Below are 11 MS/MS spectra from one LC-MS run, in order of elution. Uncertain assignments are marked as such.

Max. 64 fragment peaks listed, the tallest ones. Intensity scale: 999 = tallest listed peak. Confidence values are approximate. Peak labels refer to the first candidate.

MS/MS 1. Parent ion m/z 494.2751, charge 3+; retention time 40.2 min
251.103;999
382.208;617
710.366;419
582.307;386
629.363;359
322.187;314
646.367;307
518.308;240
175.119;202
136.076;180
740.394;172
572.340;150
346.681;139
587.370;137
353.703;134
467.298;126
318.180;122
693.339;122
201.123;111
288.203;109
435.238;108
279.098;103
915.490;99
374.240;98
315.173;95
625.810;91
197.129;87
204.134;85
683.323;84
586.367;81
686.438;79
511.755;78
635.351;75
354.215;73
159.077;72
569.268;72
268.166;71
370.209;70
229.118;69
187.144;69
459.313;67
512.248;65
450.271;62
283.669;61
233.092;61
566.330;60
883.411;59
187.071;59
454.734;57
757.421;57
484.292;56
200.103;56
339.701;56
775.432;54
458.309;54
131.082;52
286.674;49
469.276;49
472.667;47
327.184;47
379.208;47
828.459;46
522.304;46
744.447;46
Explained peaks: 204.13 is y2, 374.24 is y4, 572.34 is y6, 286.67 is y6^2+, 629.36 is y7, 757.42 is y8, 828.46 is y9, 915.49 is y10, 197.13 is b2, 268.17 is b3, 382.21 is b4, 566.33 is b6, 740.39 is y8-NH3, 370.21 is y8-H2O^2+, 635.35 is b7-H2O, 354.22 is a4
Match: (+26)-LGANIASAQGPTGLGK (good)
Modifications: an acetaldehyde adduct on the N-terminus
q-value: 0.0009

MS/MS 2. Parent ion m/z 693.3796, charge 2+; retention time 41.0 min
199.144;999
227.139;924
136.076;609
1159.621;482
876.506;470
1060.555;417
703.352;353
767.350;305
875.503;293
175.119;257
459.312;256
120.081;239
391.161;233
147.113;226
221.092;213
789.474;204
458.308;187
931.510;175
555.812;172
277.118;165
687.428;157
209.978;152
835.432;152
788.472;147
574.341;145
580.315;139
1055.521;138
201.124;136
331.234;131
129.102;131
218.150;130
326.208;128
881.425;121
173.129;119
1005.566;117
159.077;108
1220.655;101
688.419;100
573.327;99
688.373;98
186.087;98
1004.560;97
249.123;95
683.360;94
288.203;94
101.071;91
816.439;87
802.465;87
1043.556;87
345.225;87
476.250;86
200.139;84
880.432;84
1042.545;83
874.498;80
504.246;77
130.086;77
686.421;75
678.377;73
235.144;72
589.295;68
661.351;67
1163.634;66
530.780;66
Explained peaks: 147.11 is y1, 218.15 is y2, 331.23 is y3, 802.47 is y7, 931.51 is y8, 1060.56 is y9, 530.78 is y9^2+, 1159.62 is y10, 580.32 is y10^2+, 227.14 is b2, 326.21 is b3, 1055.52 is b9, 129.10 is y1-H2O, 130.09 is y1-NH3, 200.14 is y2-H2O, 201.12 is y2-NH3, 1042.55 is y9-H2O, 199.14 is a2, 1043.56 is y9-H2O 13C
Match: (+26)-SLVEEDKLDLAK (fair)

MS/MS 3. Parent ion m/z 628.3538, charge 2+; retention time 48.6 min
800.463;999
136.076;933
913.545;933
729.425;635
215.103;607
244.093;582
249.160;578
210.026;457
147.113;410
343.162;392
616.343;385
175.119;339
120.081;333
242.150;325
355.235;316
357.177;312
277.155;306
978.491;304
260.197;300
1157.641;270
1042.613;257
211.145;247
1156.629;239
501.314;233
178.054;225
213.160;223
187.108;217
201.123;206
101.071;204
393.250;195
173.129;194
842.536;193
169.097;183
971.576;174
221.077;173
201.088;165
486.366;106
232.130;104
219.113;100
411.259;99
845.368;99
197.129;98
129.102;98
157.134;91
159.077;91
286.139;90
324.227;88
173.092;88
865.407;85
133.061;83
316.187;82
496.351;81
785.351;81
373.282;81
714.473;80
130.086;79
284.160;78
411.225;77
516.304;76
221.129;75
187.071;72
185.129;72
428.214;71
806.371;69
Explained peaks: 175.12 is y1, 501.31 is y4, 616.34 is y5, 729.43 is y6, 800.46 is y7, 913.55 is y8, 1156.63 is y10, 215.10 is b2, 343.16 is b3, 187.11 is a2, 357.18 is int N(deam)QL, 428.21 is int N(deam)QLA, 101.07 is Q immonium, 1157.64 is y10 13C
Match: VN(deam)QLAIDNLVR (firm)
Modifications: deamidation on N2
Formula: C54H94N16O18
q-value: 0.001

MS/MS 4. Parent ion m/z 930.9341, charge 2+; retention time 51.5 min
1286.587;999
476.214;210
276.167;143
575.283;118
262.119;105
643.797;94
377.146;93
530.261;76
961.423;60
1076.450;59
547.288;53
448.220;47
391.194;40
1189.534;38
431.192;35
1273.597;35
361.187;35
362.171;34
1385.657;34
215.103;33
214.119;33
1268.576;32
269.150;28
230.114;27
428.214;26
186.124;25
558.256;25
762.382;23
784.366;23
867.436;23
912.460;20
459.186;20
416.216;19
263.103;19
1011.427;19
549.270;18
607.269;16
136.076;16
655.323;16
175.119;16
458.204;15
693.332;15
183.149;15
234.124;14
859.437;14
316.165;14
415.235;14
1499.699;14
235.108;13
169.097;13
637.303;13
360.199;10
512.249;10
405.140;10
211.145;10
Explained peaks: 175.12 is y1, 276.17 is y2, 391.19 is y3, 607.27 is y5, 961.42 is y9, 1076.45 is y10, 1189.53 is y11, 1286.59 is y12, 643.80 is y12^2+, 1385.66 is y13, 693.33 is y13^2+, 1499.70 is y14, 215.10 is b2, 362.17 is b3, 476.21 is b4, 575.28 is b5, 1268.58 is y12-H2O, 458.20 is b4-H2O, 459.19 is b4-NH3, 558.26 is b5-NH3, 448.22 is a4, 547.29 is a5, 183.15 is int PL-CO, 186.12 is int NV-CO, 211.15 is int PL, 214.12 is int NV, 234.12 is int FN-CO, 235.11 is int DF-CO, 262.12 is int FN, 263.10 is int DF, 361.19 is int FNV, 377.15 is int DFN
Match: VDFNVPLDN(-nh3)GSITDDTR (fair)

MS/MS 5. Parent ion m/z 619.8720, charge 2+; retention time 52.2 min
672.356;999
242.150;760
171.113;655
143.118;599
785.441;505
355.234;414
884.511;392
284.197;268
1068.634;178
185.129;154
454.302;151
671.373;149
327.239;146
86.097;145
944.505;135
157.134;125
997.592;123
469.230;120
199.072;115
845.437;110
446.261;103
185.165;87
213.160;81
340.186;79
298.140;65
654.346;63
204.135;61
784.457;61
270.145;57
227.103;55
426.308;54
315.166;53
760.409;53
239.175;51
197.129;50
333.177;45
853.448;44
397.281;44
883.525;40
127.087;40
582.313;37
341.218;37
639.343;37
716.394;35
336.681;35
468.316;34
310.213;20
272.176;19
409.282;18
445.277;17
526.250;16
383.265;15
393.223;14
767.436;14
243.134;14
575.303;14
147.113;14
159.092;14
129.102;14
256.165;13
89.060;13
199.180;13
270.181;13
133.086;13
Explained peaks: 147.11 is y1, 204.14 is y2, 333.18 is y3, 446.26 is y4, 575.30 is y5, 672.36 is y6, 336.68 is y6^2+, 785.44 is y7, 393.22 is y7^2+, 884.51 is y8, 997.59 is y9, 1068.63 is y10, 171.11 is b2, 242.15 is b3, 355.23 is b4, 454.30 is b5, 129.10 is y1-H2O, 315.17 is y3-H2O, 654.35 is y6-H2O, 767.44 is y7-H2O, 143.12 is a2, 327.24 is a4, 426.31 is a5, 157.13 is int AL-CO, 185.13 is int AL, 185.17 is int LV-CO, 213.16 is int LV, 227.10 is int PE, 243.13 is int EL, 284.20 is int VAL, 310.21 is int VIP, 340.19 is int IPE, 383.27 is int VALV, 397.28 is int ALVI, 469.23 is int PELQ(deam), 526.25 is int PELQ(deam)G, 86.10 is L/I immonium
Match: AVALVIPELQ(deam)GK (firm)
Modifications: deamidation on Q10
Formula: C57H99N13O17
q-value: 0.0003

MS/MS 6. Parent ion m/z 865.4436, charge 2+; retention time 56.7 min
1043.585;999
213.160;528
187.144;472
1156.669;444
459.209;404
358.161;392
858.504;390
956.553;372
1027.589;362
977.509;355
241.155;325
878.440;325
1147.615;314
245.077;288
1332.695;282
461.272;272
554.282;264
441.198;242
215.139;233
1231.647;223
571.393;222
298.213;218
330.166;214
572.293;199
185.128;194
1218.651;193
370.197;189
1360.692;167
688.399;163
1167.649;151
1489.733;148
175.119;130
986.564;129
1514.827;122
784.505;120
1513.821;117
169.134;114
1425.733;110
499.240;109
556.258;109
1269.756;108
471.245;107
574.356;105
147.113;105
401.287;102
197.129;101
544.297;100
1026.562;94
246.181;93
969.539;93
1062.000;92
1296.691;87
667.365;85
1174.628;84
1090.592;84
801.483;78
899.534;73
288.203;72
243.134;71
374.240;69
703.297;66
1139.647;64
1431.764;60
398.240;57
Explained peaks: 175.12 is y1, 288.20 is y2, 401.29 is y3, 571.39 is y5, 784.51 is y7, 899.53 is y8, 956.55 is y9, 1027.59 is y10, 1174.63 is y11, 1231.65 is y12, 1360.69 is y13, 1489.73 is y14, 241.16 is b2, 370.20 is b3, 499.24 is b4, 556.26 is b5, 703.30 is b6, 1167.65 is y12-CH4SO, 1296.69 is y13-CH4SO, 1425.73 is y14-CH4SO, 213.16 is a2, 471.25 is a4
Match: (+26)-TLEEGM(ox)AGDNVGLLLR (fair)

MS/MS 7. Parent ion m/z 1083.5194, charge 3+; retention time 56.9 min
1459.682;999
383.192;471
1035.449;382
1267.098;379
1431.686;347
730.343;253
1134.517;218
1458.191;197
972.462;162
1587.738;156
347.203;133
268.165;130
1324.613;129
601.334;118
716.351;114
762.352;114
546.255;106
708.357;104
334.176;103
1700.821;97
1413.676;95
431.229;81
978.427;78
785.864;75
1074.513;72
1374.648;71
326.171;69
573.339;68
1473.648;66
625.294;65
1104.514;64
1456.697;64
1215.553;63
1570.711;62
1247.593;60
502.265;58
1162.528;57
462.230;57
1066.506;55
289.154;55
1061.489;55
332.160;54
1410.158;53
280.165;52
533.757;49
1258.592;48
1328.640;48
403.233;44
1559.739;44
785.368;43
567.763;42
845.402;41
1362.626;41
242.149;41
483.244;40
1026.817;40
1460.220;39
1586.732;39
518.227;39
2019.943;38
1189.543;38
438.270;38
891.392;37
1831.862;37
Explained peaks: 347.20 is y3, 462.23 is y4, 625.29 is y5, 762.35 is y6, 891.39 is y7, 978.43 is y8, 1035.45 is y9, 518.23 is y9^2+, 1134.52 is y10, 567.76 is y10^2+, 1247.59 is y11, 1362.63 is y12, 1459.68 is y13, 730.34 is y13^2+, 1587.74 is y14, 1700.82 is y15, 1831.86 is y16, 2019.94 is y18, 1104.51 is y20^2+, 1267.10 is y23^2+, 1324.61 is y24^2+, 1458.19 is y27^2+, 972.46 is y27^3+, 1026.82 is y28^3+, 334.18 is b3, 431.23 is b4, 502.27 is b5, 601.33 is b6, 1570.71 is y14-NH3, 785.37 is y14-H2O^2+, 785.86 is y14-NH3^2+, 1258.59 is y23-NH3^2+, 403.23 is a4, 573.34 is a6, 242.15 is int LQ, 268.17 is int PAV, 326.17 is int DPL, 332.16 is int YPA, 383.19 is int PAVD
Match: GIYPAVDPLDSTSTMLQPS(fo)IVGSEHYDTAR (good)
Modifications: formylation on S19
Formula: C141H218N36O50S
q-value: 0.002

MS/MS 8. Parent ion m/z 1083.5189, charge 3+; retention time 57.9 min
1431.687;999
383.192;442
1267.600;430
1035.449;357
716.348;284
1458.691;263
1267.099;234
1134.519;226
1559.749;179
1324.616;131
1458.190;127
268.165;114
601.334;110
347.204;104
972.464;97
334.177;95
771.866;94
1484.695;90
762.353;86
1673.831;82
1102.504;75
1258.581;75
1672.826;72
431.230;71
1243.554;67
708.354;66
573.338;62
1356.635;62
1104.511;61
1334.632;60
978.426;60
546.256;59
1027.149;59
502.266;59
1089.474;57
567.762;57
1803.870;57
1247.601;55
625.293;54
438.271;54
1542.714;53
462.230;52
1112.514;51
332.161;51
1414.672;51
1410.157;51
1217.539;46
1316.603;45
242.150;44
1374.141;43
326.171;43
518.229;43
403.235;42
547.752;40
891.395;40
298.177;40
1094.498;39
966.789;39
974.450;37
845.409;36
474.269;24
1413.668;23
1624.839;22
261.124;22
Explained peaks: 347.20 is y3, 462.23 is y4, 625.29 is y5, 762.35 is y6, 891.40 is y7, 978.43 is y8, 1035.45 is y9, 518.23 is y9^2+, 1134.52 is y10, 567.76 is y10^2+, 1247.60 is y11, 1334.63 is y12, 1431.69 is y13, 1559.75 is y14, 1672.83 is y15, 1803.87 is y16, 1104.51 is y20^2+, 1267.10 is y23^2+, 1324.62 is y24^2+, 1374.14 is y25^2+, 1458.19 is y27^2+, 972.46 is y27^3+, 334.18 is b3, 431.23 is b4, 502.27 is b5, 601.33 is b6, 1413.67 is y13-H2O, 1414.67 is y13-NH3, 1542.71 is y14-NH3, 771.87 is y14-NH3^2+, 1258.58 is y23-NH3^2+, 403.24 is a4, 474.27 is a5, 573.34 is a6, 242.15 is int LQ, 261.12 is int YP, 268.17 is int PAV, 298.18 is int PSI, 326.17 is int DPL, 332.16 is int YPA, 383.19 is int PAVD, 1267.60 is y23^2+ 13C, 1458.69 is y27^2+ 13C, 1673.83 is y15 13C
Match: GIYPAVDPLDS(fo)TSTMLQPSIVGSEHYDTAR (speculative) / GIYPAVDPLDSTS(fo)TMLQPSIVGSEHYDTAR (speculative) / GIYPAVDPLDSTST(fo)MLQPSIVGSEHYDTAR (speculative) / GIYPAVDPLDST(fo)STMLQPSIVGSEHYDTAR (speculative)
These differ only in where the modification sits.

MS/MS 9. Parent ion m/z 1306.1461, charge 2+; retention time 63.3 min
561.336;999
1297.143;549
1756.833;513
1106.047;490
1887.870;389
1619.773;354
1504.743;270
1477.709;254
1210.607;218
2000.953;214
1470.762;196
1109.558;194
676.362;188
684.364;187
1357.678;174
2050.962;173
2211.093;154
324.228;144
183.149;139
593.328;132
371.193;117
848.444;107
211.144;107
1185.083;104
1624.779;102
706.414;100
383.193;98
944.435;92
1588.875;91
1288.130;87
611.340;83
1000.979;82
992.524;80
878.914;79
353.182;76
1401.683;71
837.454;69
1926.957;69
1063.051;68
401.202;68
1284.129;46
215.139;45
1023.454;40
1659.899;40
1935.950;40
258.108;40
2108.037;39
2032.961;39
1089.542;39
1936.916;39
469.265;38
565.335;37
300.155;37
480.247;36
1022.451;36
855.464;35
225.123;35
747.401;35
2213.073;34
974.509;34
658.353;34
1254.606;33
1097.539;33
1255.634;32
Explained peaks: 561.34 is y5, 676.36 is y6, 747.40 is y7, 848.44 is y8, 1109.56 is y11, 1210.61 is y12, 1357.68 is y13, 1504.74 is y14, 1619.77 is y15, 1756.83 is y16, 878.91 is y16^2+, 1887.87 is y17, 944.44 is y17^2+, 2000.95 is y18, 1000.98 is y18^2+, 2211.09 is y20, 1106.05 is y20^2+, 1185.08 is y22^2+, 300.16 is b3, 401.20 is b4, 611.34 is b6, 855.46 is b8, 992.52 is b9, 1401.68 is b12, 2050.96 is b19, 658.35 is y6-H2O, 1097.54 is y20-NH3^2+, 225.12 is b2-H2O, 383.19 is b4-H2O, 480.25 is b5-H2O, 593.33 is b6-H2O, 706.41 is b7-H2O, 837.45 is b8-H2O, 974.51 is b9-H2O, 1089.54 is b10-H2O, 2032.96 is b19-H2O, 215.14 is a2, 1297.14 is parent-H2O^2+, 183.15 is int PI-CO, 211.14 is int PI, 324.23 is int PII
Match: EIGTPIIMHDFFTGGFTAN(deam)TTLAR (firm)
Modifications: deamidation on N19
Formula: C118H179N29O36S
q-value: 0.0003

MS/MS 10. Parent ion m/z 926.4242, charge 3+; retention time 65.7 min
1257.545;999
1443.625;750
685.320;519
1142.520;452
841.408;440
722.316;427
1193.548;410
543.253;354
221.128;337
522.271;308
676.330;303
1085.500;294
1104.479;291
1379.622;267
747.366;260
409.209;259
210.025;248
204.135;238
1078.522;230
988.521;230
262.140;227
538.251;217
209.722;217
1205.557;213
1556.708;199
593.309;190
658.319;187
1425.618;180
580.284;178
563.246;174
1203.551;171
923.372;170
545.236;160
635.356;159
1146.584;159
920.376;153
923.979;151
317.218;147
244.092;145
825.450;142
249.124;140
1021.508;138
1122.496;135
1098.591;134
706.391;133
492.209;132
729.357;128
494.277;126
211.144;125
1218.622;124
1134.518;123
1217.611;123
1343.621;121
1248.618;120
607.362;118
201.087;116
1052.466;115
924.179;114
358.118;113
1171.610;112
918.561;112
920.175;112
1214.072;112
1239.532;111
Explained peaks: 262.14 is y2, 409.21 is y3, 538.25 is y4, 685.32 is y5, 841.41 is y7, 1085.50 is y9, 543.25 is y9^2+, 1142.52 is y10, 1257.55 is y11, 1443.63 is y12, 722.32 is y12^2+, 1556.71 is y13, 249.12 is b2, 492.21 is b4, 563.25 is b5, 676.33 is b6, 747.37 is b7, 1122.50 is b11, 1078.52 is y10-CH4SO, 1193.55 is y11-CH4SO, 1239.53 is y11-H2O, 1379.62 is y12-CH4SO, 1425.62 is y12-H2O, 1134.52 is y21-H2O^2+, 545.24 is b5-H2O, 658.32 is b6-H2O, 729.36 is b7-H2O, 1104.48 is b11-H2O, 1203.55 is b12-H2O, 221.13 is a2, 244.09 is int QD
Match: TFQDALAGC(cam)GTVIWN(deam)GPM(ox)GVFEFDK (good)
Modifications: carbamidomethylation on C9, deamidation on N15 and oxidation on M18
Formula: C125H181N29O39S2

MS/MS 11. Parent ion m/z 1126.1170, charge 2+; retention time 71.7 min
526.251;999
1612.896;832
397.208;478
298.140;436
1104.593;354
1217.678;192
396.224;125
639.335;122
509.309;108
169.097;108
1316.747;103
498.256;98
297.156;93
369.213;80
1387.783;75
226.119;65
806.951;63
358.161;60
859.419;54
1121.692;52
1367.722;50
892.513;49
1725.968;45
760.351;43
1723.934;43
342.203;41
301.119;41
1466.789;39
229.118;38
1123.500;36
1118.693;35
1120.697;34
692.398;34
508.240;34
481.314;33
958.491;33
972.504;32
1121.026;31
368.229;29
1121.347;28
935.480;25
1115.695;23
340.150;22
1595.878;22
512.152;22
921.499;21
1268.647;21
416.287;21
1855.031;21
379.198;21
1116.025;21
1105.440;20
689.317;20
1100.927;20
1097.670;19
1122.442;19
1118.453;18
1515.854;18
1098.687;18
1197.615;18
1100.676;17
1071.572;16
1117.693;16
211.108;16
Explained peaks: 416.29 is y4, 692.40 is y6, 892.51 is y8, 1104.59 is y10, 1217.68 is y11, 1316.75 is y12, 1387.78 is y13, 1515.85 is y14, 1612.90 is y15, 806.95 is y15^2+, 1725.97 is y16, 1855.03 is y17, 169.10 is b2, 298.14 is b3, 397.21 is b4, 526.25 is b5, 639.34 is b6, 935.48 is b9, 1595.88 is y15-NH3, 379.20 is b4-H2O, 508.24 is b5-H2O, 369.21 is a4, 498.26 is a5, 211.11 is int EV-H2O, 226.12 is int PQ, 229.12 is int EV, 297.16 is int PQA, 340.15 is int EVE-H2O, 342.20 is int VEI, 358.16 is int EVE, 396.22 is int PQAV, 509.31 is int PQAVL, 689.32 is int PDTVFE
Match: (+26)-AAEVEIPQAVLPDTVFEAVVK (good)
Modifications: an acetaldehyde adduct on the N-terminus
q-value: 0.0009

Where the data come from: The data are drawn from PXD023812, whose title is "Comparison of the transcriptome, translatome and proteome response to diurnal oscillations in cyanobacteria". The sample derives from Synechocystis sp. PCC 6803 substr. GT-I. Sample details: strain: PCC 6803 substrain GT-I; material: cells; medium: BG-11; setting: turbidostat photobioreactor, artificial day-night light regime, 7% CO2. Digestion enzyme: trypsin. These are HCD spectra acquired on Q Exactive HF.